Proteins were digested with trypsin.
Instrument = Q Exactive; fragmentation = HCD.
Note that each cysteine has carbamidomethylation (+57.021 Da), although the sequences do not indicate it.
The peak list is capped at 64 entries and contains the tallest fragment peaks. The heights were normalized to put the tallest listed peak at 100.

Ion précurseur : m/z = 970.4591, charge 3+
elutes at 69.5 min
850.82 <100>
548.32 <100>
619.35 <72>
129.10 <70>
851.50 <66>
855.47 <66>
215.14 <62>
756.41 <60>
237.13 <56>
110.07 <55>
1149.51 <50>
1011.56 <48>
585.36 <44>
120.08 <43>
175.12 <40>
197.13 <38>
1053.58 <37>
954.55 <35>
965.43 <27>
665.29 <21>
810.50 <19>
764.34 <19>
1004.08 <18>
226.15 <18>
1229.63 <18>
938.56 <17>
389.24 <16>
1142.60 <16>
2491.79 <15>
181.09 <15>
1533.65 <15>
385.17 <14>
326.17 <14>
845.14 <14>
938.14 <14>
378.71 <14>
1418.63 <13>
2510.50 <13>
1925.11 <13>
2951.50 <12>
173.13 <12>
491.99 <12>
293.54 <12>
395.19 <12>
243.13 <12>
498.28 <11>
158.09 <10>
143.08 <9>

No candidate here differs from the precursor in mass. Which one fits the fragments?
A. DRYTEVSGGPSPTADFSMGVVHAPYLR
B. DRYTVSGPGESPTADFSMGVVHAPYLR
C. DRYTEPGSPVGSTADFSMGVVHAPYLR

(A)

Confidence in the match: confident, 99%
Peak identities:
| m/z | ion |
|---|---|
| 110.07 | immonium H |
| 120.08 | immonium F |
| 158.09 | y1-NH3 |
| 175.12 | y1 |
| 237.13 | internal-VH |
| 378.71 | y6++ |
| 385.17 | internal-PTAD |
| 548.32 | y4 |
| 619.35 | y5 |
| 665.29 | b5 |
| 756.41 | y6 |
| 764.34 | b6 |
| 855.47 | y7 |
| 954.55 | y8 |
| 965.43 | b9 |
| 1011.56 | y9 |
| 1142.60 | y10 |
| 1149.51 | b11 |
| 1229.63 | y11 |
| 1418.63 | b14 |
| 1533.65 | b15 |